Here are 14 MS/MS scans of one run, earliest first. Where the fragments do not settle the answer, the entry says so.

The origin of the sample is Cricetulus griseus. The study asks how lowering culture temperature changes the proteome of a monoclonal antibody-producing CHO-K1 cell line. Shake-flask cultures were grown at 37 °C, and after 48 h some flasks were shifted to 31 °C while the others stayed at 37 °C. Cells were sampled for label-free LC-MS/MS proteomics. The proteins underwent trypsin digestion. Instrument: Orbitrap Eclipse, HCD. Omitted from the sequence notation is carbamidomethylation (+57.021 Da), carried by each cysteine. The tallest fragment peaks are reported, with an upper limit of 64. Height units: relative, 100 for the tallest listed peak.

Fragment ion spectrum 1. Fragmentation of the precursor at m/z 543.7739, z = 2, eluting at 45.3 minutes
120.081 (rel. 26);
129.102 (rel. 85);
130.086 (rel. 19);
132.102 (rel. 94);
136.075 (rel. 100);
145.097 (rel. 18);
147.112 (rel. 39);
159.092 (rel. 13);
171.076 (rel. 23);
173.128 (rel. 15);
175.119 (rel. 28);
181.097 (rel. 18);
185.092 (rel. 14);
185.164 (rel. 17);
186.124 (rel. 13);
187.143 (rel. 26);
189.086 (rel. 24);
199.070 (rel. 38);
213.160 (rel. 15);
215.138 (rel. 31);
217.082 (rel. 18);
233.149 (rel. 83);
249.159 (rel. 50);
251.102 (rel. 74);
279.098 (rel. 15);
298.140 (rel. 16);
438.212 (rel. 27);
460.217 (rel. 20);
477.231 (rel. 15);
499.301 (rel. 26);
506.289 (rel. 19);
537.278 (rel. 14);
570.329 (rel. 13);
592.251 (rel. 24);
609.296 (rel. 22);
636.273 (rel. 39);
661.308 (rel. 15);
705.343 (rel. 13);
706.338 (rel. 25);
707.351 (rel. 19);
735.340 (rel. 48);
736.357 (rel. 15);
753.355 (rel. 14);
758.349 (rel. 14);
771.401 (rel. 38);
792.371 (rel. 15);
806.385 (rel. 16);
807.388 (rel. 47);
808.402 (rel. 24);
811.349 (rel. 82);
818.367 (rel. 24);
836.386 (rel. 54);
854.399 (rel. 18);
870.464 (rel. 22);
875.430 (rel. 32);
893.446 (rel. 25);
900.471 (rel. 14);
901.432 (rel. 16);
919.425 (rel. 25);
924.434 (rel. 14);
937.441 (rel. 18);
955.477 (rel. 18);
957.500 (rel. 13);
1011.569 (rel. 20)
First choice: ESVNSHVTTL
Confidence: 99%
Bond coverage: 7 of 9
Annotation:
y1+: 132.102
a2+: 189.086
b2-H2O+: 199.070
y2-H2O+: 215.138
b2+: 217.082
y2+: 233.149
b3-H2O+: 298.140
int(VNSH): 438.212
y5+: 570.329
b6-H2O+: 636.273
b7-H2O+: 735.340
b7+: 753.355
y7+: 771.401
b8-H2O+: 836.386
b8+: 854.399
y8+: 870.464
b9-H2O+: 937.441
y9+: 957.500

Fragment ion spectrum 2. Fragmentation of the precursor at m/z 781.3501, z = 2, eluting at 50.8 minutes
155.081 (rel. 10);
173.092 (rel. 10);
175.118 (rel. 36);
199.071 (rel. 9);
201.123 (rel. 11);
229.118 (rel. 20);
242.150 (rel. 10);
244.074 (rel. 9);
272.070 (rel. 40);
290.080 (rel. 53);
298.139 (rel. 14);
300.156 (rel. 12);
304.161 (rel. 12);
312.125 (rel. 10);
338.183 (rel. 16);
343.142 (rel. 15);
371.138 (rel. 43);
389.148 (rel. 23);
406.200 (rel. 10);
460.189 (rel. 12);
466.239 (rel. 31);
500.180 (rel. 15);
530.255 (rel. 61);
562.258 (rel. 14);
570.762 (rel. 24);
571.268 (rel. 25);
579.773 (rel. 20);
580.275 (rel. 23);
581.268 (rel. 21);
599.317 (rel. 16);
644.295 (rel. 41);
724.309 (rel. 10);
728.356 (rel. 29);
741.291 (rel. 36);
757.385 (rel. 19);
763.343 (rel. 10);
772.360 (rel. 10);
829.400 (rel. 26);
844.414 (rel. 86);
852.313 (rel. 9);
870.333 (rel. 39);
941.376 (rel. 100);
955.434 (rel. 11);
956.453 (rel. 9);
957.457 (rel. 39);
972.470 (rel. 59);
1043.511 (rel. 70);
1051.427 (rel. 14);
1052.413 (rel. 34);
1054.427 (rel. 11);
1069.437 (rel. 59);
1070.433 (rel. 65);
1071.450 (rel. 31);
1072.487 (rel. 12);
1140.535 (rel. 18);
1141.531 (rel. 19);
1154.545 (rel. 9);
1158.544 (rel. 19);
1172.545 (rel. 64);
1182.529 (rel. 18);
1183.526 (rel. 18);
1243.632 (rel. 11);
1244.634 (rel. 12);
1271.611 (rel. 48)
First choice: ECVEAQSLNPEER via the M+1 peak
Confidence: 99%
Bond coverage: 10 of 12
Annotation:
y1+: 175.118
int(SL): 201.123
int(VE): 229.118
b2-H2O+: 272.070
b2+: 290.080
int(VEA): 300.156
y2+: 304.161
b3-H2O+: 371.138
b3+: 389.148
b4-H2O+: 500.180
y4+: 530.255
y5+: 644.295
y6+: 757.385
y7+: 844.414
y8+: 972.470
y9+: 1043.511
y10-H2O+: 1154.545
y10+: 1172.545
y11+: 1271.611

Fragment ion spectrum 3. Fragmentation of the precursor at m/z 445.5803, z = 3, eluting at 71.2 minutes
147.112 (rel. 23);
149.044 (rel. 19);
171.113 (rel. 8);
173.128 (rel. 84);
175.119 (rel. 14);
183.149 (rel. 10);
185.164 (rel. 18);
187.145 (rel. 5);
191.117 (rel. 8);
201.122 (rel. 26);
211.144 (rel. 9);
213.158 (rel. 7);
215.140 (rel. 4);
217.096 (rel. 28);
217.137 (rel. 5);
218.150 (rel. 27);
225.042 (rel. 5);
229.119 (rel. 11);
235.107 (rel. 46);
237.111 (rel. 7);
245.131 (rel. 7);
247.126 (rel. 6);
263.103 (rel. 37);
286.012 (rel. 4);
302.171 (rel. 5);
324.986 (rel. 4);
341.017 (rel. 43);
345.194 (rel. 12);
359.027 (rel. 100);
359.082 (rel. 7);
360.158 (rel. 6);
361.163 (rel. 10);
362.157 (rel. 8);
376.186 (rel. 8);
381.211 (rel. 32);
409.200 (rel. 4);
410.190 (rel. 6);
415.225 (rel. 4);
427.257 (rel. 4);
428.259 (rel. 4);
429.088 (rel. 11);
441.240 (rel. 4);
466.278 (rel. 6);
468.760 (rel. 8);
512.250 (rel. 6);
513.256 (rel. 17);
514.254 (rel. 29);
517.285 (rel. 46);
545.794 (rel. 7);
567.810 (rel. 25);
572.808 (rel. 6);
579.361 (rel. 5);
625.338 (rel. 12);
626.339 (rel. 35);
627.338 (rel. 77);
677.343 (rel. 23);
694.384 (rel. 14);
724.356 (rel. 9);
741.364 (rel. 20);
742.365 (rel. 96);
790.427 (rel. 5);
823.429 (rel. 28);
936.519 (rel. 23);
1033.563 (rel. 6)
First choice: SITPLEDLYKR
Confidence: 99%
Bond coverage: 8 of 10
Annotation:
a2+: 173.128
y1+: 175.119
b2+: 201.122
b3+: 302.171
y8+++: 345.194
b4-H2O+: 381.211
y3+: 466.278
y7++: 468.760
y8++: 517.285
y9++: 567.810
y4+: 579.361
y5+: 694.384
y6+: 823.429
y7+: 936.519
y8+: 1033.563

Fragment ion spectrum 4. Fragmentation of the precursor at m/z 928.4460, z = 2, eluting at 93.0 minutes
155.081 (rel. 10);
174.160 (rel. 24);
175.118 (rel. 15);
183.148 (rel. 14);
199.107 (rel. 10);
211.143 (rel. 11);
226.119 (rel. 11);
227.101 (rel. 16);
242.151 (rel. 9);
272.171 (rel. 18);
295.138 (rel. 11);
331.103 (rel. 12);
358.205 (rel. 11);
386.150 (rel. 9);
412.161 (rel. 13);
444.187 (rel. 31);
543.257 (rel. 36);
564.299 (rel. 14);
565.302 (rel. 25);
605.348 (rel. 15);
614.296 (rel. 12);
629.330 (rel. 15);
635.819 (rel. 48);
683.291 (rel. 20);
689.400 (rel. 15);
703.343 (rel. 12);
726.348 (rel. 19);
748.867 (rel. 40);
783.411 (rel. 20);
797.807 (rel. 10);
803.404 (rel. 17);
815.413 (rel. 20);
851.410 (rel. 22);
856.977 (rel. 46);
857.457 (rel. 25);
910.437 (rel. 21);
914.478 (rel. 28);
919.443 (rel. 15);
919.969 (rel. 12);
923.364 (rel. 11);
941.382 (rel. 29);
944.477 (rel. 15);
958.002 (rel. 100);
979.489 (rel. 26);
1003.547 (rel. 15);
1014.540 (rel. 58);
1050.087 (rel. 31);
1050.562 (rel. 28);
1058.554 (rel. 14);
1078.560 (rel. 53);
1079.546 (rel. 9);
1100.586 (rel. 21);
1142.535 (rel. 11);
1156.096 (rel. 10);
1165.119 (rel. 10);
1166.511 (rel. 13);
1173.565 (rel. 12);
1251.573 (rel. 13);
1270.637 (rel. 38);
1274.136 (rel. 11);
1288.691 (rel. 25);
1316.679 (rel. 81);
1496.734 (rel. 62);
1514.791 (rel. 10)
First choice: PGPCQPSEGLLDAVYPR
Confidence: 75%
Other contenders: another sequence or form (confidence 25%)
Annotation:
b2+: 155.081
y1+: 175.118
y2+: 272.171
b4+: 412.161
y5+: 605.348
y6-NH3+: 703.343
y15++: 851.410
prec-H2O++: 919.443
y9+: 1003.547
b12+: 1251.573
y12+: 1316.679

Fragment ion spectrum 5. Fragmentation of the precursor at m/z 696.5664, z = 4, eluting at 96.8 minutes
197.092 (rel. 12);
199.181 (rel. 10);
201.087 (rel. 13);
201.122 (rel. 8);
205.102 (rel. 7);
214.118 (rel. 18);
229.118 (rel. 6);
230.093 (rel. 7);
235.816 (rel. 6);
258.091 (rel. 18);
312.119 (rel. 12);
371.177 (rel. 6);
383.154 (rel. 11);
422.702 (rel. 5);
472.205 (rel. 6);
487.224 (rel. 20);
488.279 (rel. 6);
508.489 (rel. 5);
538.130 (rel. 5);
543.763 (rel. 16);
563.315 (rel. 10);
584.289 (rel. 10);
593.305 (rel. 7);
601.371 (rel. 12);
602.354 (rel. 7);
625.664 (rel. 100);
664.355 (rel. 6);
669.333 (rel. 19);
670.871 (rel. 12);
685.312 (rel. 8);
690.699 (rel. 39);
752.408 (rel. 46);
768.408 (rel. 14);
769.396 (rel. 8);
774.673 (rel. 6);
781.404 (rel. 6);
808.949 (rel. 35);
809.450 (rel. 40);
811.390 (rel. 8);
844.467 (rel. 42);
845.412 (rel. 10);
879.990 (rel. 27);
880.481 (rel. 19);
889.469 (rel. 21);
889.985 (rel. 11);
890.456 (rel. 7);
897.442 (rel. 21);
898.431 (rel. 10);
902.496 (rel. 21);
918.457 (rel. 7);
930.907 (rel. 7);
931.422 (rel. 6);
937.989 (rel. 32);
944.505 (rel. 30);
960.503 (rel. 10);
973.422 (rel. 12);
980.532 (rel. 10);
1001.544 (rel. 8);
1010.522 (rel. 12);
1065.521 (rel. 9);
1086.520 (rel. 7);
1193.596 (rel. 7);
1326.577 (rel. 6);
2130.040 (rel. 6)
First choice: MTDLSDNPVHESMWELEVEDLHR via the M+1 peak
Confidence: 90%
Bond coverage: 7 of 22
Annotation:
a2+: 205.102
y5+: 669.333
y6+: 768.408
y19+++: 774.673
y7+: 897.442
b9+: 973.422
y8+: 1010.522
b12+: 1326.577

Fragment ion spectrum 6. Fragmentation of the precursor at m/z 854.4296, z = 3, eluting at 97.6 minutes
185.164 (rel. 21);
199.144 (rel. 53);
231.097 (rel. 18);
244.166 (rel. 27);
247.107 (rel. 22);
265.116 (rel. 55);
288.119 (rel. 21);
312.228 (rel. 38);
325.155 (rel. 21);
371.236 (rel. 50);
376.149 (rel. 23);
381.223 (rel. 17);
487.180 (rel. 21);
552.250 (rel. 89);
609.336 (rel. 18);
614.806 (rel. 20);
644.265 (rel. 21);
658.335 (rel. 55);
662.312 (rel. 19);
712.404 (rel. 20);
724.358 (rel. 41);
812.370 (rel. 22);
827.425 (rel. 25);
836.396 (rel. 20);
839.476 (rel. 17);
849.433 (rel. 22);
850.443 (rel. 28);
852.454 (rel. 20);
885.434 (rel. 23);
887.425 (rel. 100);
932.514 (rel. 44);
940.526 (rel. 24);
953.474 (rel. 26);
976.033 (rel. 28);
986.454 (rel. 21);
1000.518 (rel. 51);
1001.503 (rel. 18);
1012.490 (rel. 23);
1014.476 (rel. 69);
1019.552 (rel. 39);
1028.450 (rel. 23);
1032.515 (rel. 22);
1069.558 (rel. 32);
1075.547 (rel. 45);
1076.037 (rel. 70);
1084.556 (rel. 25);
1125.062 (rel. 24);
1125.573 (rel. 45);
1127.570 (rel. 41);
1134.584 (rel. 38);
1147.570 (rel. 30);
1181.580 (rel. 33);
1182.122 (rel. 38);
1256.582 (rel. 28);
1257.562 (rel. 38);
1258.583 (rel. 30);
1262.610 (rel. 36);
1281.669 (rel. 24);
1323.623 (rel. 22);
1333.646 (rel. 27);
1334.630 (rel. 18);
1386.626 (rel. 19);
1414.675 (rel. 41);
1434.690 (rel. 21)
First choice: EYTESSPLEDKVIELDNNIPVR via the M+1 peak
Confidence: 90%
Bond coverage: 9 of 21
Annotation:
a2+: 265.116
y3+: 371.236
b3-H2O+: 376.149
y6+: 712.404
y7+: 827.425
y16++: 932.514
y8+: 940.526
y17++: 976.033
y18++: 1019.552
y9+: 1069.558
y19-NH3++: 1075.547
y20-H2O++: 1125.573
y20++: 1134.584

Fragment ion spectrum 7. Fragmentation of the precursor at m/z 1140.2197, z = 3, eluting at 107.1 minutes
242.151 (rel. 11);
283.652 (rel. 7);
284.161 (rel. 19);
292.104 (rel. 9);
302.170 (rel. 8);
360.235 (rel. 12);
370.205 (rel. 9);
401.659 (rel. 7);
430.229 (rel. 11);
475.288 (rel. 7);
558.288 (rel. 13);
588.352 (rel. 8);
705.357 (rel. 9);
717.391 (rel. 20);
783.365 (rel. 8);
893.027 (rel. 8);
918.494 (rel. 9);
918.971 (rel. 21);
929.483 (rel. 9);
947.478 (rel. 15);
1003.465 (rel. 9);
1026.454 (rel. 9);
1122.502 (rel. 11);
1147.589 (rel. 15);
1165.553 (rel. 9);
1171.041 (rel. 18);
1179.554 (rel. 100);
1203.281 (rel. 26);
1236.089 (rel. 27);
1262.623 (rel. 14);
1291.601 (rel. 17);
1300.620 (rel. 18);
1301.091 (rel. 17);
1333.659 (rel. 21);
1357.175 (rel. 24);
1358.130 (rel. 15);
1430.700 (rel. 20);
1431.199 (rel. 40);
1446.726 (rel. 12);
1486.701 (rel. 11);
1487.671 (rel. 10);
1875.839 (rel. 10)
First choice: STLQQFLELPQEEGDQQIADTETVEEVKGR via the M+1 peak
Confidence: 90%
Bond coverage: 14 of 29
Annotation:
int(LQ): 242.151
b3-H2O+: 284.161
b3+: 302.170
y3+: 360.235
int(LQQ): 370.205
b4+: 430.229
b5+: 558.288
y5+: 588.352
b6+: 705.357
y6+: 717.391
b8-H2O+: 929.483
b8+: 947.478
y20-NH3++: 1122.502
y10+: 1147.589
y21-NH3++: 1171.041
y21++: 1179.554
y22++: 1236.089
y11+: 1262.623
y23-H2O++: 1291.601
y23++: 1300.620
y12+: 1333.659
y24++: 1357.175
y25++: 1430.700
y25++ M+1: 1431.199
y13+: 1446.726

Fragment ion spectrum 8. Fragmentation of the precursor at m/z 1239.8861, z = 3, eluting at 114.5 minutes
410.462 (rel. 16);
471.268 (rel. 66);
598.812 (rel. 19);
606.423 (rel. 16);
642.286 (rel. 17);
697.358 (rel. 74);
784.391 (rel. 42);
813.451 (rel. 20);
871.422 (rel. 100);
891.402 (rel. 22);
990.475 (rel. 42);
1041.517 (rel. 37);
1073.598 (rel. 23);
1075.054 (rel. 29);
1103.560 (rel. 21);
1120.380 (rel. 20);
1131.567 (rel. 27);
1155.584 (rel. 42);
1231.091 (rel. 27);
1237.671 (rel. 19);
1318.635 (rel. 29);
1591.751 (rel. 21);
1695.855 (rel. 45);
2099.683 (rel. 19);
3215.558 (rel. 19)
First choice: EIQYLDEVLEANCCDSSVDGTYNGISSPEPGAAR via the M+1 peak
Confidence: 85%
Other contenders: another sequence or form (confidence 15%)
Bond coverage: 11 of 33
Annotation:
y5+: 471.268
y7+: 697.358
y8+: 784.391
y9+: 871.422
b7+: 891.402
b8+: 990.475
y11+: 1041.517
b9+: 1103.560
y12+: 1155.584
y13+: 1318.635
y16+: 1591.751

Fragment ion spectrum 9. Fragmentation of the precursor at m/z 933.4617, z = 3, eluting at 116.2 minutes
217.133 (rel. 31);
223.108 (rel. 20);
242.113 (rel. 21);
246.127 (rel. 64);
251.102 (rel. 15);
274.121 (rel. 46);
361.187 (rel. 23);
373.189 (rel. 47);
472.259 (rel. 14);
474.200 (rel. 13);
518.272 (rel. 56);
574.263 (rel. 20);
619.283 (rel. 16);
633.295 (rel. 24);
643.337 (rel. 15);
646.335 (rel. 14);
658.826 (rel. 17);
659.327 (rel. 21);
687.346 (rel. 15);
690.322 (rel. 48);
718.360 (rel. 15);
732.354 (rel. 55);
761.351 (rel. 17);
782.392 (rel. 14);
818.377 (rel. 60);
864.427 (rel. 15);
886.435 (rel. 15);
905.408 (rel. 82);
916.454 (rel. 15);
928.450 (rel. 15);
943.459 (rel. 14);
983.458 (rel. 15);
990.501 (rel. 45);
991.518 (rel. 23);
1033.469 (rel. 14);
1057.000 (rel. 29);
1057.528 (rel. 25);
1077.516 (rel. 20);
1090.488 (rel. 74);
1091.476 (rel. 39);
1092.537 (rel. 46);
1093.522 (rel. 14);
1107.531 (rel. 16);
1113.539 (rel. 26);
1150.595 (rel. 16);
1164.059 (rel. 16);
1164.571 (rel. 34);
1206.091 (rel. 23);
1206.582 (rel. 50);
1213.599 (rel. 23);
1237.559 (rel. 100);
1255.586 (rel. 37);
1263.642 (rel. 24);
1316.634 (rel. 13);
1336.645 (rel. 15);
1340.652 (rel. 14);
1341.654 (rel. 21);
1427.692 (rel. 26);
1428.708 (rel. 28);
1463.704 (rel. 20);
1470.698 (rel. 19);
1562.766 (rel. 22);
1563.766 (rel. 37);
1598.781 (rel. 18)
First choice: unknown

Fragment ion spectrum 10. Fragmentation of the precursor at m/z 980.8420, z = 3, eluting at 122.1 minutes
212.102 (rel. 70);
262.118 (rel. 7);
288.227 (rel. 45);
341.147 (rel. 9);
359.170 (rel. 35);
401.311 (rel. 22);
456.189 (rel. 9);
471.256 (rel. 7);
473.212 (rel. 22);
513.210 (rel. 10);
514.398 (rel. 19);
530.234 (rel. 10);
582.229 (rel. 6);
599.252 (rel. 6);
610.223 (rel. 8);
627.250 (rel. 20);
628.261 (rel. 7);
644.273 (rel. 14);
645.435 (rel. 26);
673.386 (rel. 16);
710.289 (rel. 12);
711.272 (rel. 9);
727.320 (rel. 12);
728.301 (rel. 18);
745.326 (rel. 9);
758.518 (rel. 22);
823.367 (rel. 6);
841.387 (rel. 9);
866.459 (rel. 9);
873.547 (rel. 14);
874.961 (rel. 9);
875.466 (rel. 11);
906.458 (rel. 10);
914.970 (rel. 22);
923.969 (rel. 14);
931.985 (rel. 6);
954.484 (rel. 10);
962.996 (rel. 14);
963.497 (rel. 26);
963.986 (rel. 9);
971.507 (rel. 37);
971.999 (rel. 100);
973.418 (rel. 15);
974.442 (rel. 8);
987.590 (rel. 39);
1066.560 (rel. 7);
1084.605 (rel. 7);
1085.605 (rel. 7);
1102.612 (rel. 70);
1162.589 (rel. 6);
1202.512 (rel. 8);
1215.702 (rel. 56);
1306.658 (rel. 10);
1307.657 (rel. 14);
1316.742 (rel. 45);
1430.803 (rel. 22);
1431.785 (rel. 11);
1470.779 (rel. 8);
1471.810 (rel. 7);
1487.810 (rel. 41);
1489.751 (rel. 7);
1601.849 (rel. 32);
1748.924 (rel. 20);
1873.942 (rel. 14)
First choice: ALQASPGQEALPENLLGSFNDLPTQSIK via the M+2 peak
Confidence: 30%
Other contenders: ALQASPGQEALPEN[+0.9840]LLGSFNDLPTQSIK via the M+1 peak (confidence 15%); another sequence or form (confidence 55%)
Either deamidation, or the instrument picked a heavier isotope.
Annotation under the best match:
b5+: 471.256
y6+: 673.386
b11+: 1066.560
y10+: 1162.589
y12+: 1306.658
y12+ M+1: 1307.657

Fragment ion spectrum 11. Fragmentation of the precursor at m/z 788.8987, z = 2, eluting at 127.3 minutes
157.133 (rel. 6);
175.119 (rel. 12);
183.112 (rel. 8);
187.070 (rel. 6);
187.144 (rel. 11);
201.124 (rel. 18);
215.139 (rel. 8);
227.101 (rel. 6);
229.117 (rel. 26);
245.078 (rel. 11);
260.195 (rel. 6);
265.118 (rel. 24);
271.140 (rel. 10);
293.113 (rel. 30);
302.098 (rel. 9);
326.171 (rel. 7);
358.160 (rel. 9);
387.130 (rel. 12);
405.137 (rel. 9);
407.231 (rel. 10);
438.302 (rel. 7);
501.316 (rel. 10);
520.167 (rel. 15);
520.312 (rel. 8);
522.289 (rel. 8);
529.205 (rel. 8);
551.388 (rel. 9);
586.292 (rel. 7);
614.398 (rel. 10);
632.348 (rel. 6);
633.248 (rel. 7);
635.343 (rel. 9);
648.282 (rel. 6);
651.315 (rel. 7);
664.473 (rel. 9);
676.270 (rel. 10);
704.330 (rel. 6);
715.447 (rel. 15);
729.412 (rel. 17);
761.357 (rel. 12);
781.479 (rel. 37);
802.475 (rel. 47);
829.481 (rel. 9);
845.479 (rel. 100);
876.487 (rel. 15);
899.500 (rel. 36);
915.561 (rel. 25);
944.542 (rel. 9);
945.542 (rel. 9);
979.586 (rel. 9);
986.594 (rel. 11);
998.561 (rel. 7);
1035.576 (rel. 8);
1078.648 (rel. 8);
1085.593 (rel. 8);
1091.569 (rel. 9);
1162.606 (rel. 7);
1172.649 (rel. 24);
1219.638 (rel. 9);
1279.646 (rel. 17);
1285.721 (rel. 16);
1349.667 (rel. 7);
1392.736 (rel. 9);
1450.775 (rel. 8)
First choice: LDEGW[+31.9898]VPLDIM[+15.9949]IK
Confidence: 90%
Bond coverage: 9 of 12
Annotation:
a2+: 201.124
b2+: 229.117
y2+: 260.195
int(DEG): 302.098
int(PLD): 326.171
b3+: 358.160
int(EGW[+31.9898]-H2O): 387.130
int(EGW[+31.9898]): 405.137
y3+: 407.231
int(DEGW[+31.9898]): 520.167
y4+: 520.312
int(PLDIM[+15.9949]): 586.292
b5+: 633.248
y5+: 635.343
y7-CH4SO+: 781.479
y7+: 845.479
y8+: 944.542
y8+ M+1: 945.542
y9+: 1162.606
y10+: 1219.638

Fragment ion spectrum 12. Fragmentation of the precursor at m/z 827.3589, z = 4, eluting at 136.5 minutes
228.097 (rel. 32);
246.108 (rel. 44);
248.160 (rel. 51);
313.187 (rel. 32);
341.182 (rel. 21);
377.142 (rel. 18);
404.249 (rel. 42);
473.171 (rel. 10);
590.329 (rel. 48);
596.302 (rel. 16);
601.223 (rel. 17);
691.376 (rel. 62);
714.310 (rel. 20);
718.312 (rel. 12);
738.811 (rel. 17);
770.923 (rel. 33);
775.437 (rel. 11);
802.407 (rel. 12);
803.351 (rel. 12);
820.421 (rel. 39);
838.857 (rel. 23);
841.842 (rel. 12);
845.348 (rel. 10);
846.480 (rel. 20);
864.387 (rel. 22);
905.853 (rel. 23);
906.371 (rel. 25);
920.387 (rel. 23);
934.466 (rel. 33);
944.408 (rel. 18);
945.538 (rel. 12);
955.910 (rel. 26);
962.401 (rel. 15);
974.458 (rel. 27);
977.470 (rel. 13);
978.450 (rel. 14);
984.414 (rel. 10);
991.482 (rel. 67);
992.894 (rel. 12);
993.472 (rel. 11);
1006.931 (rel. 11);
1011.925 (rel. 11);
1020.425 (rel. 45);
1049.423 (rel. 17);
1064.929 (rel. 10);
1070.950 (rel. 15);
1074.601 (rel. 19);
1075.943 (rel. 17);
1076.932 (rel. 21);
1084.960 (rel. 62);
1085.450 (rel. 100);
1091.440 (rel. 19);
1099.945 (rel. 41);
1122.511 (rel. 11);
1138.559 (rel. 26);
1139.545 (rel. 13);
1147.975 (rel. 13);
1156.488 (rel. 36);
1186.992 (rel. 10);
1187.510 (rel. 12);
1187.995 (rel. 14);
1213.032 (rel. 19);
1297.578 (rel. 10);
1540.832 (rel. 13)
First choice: SGTIFDNFLITNDEAYAEEFGNETWGVTK plus a calcium ion in place of two protons (+37.947 Da), site not determined
Confidence: 40%
Other contenders: another sequence or form (confidence 60%)
Annotation:
b3-H2O+: 228.097
b3+: 246.108
y2+: 248.160
b4-H2O+: 341.182
y4+: 404.249
y5+: 590.329
y6+: 691.376
b7-NH3+: 718.312
y7-H2O+: 802.407
y7+: 820.421
b8-H2O+: 864.387
y8+: 934.466
y9-NH3+: 974.458
b9-H2O+: 977.470
b9-NH3+: 978.450
y9+: 991.482
y18++: 1049.423
y19-NH3++: 1091.440
y19++: 1099.945
y10+: 1138.559
y20-NH3++: 1147.975
y20++: 1156.488
y21++: 1213.032

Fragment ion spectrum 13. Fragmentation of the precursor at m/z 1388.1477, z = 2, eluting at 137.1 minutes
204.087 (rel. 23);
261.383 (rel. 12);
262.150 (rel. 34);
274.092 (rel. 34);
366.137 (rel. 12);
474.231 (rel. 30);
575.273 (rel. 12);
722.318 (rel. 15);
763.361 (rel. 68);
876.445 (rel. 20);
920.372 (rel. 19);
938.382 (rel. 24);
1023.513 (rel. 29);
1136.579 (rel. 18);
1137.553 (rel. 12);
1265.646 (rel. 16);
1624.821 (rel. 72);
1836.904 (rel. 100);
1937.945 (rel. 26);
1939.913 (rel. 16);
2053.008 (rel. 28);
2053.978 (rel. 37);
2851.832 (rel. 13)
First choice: GTFGDMLDTPDPYVELFISTTPDSR via the M+1 peak
Confidence: 99%
Bond coverage: 12 of 24
Annotation:
y2+: 262.150
y4+: 474.231
y5+: 575.273
b7+: 722.318
y7+: 763.361
y8+: 876.445
b9-H2O+: 920.372
b9+: 938.382
y9+: 1023.513
y10+: 1136.579
y11+: 1265.646
y14+: 1624.821
y16+: 1836.904
y17+: 1937.945
y18+: 2053.008

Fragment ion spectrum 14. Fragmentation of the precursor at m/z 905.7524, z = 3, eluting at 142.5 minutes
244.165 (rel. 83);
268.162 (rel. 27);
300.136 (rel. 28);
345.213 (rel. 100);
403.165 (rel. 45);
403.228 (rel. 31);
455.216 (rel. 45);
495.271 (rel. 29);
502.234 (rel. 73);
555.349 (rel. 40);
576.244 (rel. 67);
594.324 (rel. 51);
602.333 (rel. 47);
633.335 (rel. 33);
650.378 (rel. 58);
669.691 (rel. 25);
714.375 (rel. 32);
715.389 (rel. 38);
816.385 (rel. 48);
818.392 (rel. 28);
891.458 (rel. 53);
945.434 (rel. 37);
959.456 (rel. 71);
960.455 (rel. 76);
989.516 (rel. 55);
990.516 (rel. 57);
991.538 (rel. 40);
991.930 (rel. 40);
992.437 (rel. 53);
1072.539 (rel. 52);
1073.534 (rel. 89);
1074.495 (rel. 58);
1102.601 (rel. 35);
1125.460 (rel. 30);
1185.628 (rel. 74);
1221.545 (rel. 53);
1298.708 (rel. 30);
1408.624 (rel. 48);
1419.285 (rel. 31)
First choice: STMTVLVPMAFEWFEEWQEEPK via the M+1 peak
Confidence: 90%
Bond coverage: 6 of 21
Annotation:
y2+: 244.165
int(PMA): 300.136
b4-H2O+: 403.165
b5-H2O+: 502.234
int(PMAFE): 576.244
b6+: 633.335
b7-H2O+: 714.375
y6+: 816.385
y7+: 945.434
y15++: 991.930
y15++ M+1: 992.437
y9+: 1221.545